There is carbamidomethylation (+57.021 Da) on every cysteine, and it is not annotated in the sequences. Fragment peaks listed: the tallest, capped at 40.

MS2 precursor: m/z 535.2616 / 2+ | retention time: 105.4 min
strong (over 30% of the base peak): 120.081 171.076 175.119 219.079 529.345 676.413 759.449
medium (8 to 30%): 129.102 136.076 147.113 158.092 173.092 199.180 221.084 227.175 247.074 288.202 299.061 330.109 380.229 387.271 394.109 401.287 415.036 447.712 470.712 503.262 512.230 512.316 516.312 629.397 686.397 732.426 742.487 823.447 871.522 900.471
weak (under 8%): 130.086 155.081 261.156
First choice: DMM[Oxidation]FQLLR
Posterior probability: 99%
Chemical formula: C46H76N12O13S2; Precursor mass error: -0.9 ppm; Explained intensity: 62%; Bonds covered: 6 of 7; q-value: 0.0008; Protein: Cyclin-dependent kinase 6 (CDK6, Q00534); Residues: 124-131; Neutral mass: 1068.509 Da
Peak identities: 175.119: y_1, 288.202: y_2, 401.287: y_3, 529.345: y_4, 676.413: y_5, 823.447: y_6, 247.074: b_2, 394.109: b_3, 158.092: y_1-NH3, 512.316: y_4-NH3, 759.449: y_6-CH4SO, 330.109: b_3-CH4SO, 219.079: a_2, 503.262: parent-CH4SO²⁺, 199.180: internal-LL-CO, 227.175: internal-LL, 120.081: immonium F

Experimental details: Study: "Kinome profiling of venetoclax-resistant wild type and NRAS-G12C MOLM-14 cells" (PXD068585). The origin of the sample is Homo sapiens. The sample: strain: MOLM-14; material: cells; genotype: NRAS G12C; extract: multiplexed kinase inhibitor bead enrichment. Proteins were digested with trypsin. The peptide ions were fragmented by HCD; the mass spectrometer was Q Exactive HF.